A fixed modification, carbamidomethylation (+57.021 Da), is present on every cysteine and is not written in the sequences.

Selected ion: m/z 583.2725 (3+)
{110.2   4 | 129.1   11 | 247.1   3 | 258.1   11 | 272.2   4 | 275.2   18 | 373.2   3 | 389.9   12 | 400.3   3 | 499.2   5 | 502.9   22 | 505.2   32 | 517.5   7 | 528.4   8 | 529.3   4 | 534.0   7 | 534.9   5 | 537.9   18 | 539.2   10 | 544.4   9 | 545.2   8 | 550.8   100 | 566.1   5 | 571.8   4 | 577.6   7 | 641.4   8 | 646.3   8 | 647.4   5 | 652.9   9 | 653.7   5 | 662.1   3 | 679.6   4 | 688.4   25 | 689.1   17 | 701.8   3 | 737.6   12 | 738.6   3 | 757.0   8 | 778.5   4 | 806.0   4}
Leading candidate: HHASSGS[Phospho]PEHLQKPR
Certainty: high
Alternative assignments: HHASS[Phospho]GSPEHLQKPR, very low; HHAS[Phospho]SGSPEHLQKPR, very low
Explained intensity: 67%
Bonds covered: 9 of 14
Neutral mass: 1746.796 Da
Peak annotations (first sequence):
550.8	precursor-H3PO4+++
505.2	b10-H3PO4++
688.4	y13-H3PO4++
502.9	y8++
275.2	b2
389.9	y6++
737.6	y13++
652.9	y12-H3PO4++
641.4	y5
757.0	y14-H3PO4++
646.3	b7-H3PO4
528.4	y4
566.1	y10-H3PO4++
806.0	y14++
272.2	y2
529.3	y4 iso1
778.5	y6
247.1	a2
400.3	y3
701.8	y12++

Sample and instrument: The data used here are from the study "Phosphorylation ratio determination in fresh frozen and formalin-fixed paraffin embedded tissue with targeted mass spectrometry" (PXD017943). Biological source: Homo sapiens. Conditions of this sample: material: fresh frozen brain tissue; clinical group: normal brain. The instrument in this experiment was Orbitrap Fusion Lumos. Low-resolution MS/MS; allow 0.5 m/z on fragment masses.